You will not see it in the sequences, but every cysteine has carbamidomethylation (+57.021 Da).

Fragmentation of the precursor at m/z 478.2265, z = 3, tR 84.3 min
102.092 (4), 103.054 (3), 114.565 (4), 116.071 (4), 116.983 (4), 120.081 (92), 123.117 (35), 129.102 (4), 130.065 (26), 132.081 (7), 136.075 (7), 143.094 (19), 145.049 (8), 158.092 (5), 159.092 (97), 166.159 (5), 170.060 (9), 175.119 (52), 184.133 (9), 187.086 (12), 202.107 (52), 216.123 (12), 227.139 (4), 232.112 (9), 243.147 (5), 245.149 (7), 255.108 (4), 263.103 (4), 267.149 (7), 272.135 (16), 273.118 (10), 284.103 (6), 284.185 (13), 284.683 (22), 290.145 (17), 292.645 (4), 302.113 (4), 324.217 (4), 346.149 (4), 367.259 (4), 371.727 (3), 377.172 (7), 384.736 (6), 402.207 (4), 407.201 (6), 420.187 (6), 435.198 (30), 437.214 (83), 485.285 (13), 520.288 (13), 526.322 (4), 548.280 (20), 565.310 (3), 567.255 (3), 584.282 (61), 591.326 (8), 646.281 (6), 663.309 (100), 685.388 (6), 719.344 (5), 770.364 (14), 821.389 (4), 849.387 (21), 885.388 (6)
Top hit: RDYLDWFFDR - 0.99
PTMs: none
Elemental formula: C68H89N17O18
Monoisotopic mass: 1431.6571 Da
Precursor error: +0.4 ppm
Explained intensity: 66%
Bonds covered: 8 of 9
Source protein: mRNA binding protein (Esi_0007_0148, D8LRS9)
Protein positions: 169-178
Residues the ladder does not order: R1-D2
Interpreted peaks: 120.081 -> immonium F | 136.075 -> immonium Y | 158.092 -> y(1)-NH3 | 159.092 -> immonium W | 175.119 -> y(1) | 255.108 -> b(2)-NH3 | 263.103 -> int(FD) | 272.135 -> b(2) | 273.118 -> y(2)-NH3 | 290.145 -> y(2) | 292.645 -> y(4) 2+ | 302.113 -> int(DW) | 377.172 -> y(5)-NH3 2+ | 407.201 -> a(3) | 420.187 -> y(3)-NH3 | 435.198 -> b(3) | 437.214 -> y(3) | 520.288 -> a(4) | 548.280 -> b(4) | 567.255 -> y(4)-NH3 | 584.282 -> y(4) | 646.281 -> b(5)-NH3 | 663.309 -> b(5) | 770.364 -> y(5) | 821.389 -> a(6) | 849.387 -> b(6) | 885.388 -> y(6)

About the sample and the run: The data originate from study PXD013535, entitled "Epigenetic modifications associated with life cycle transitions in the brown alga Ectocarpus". The sample was taken from Ectocarpus siliculosus. Conditions of this sample: strain: Ec32; material: histones from isolated nuclei; extract: acid-extracted histones, SDS-PAGE gel band, protease digest. The protease used was trypsin. Fragmentation by HCD; spectra measured on Q Exactive HF-X.